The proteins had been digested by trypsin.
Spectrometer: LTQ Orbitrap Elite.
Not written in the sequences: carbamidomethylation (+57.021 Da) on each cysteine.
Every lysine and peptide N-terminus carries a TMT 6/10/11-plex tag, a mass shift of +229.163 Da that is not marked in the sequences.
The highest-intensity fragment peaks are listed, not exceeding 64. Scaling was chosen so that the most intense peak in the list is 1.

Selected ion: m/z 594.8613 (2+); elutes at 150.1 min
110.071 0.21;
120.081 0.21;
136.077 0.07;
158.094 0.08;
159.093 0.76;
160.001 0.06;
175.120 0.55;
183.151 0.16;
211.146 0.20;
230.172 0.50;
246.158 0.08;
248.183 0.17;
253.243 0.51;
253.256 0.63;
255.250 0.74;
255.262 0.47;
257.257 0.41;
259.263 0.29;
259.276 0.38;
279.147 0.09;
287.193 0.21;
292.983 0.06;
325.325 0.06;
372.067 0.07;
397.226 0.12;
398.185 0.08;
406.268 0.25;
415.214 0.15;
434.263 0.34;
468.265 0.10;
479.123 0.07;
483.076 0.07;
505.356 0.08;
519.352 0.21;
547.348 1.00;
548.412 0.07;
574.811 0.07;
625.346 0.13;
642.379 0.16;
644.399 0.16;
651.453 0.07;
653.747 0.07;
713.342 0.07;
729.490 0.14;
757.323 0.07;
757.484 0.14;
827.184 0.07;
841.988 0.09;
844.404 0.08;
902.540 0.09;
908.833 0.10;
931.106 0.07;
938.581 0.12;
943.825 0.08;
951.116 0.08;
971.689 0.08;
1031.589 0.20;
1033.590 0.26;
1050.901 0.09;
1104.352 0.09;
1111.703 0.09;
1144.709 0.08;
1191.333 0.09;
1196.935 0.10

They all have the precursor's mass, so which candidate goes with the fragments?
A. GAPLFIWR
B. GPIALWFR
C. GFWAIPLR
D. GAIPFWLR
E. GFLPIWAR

Candidate E: GFLPIWAR. b and y ions matched: 3 for A, 3 for B, 4 for C, 3 for D and 9 for E.

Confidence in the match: 0.99
Fragment ions:
* 120.081 = Imm-F
* 158.094 = y_1-NH3
* 159.093 = Imm-W
* 175.120 = y_1
* 230.172 = tag ion
* 246.158 = y_2
* 287.193 = b_1
* 397.226 = internal PIW
* 406.268 = a_2
* 415.214 = y_3-NH3
* 434.263 = b_2
* 468.265 = internal PIWA
* 519.352 = a_3
* 547.348 = b_3
* 625.346 = y_5-NH3
* 642.379 = y_5
* 644.399 = b_4
* 729.490 = a_5
* 757.484 = b_5
* 902.540 = y_7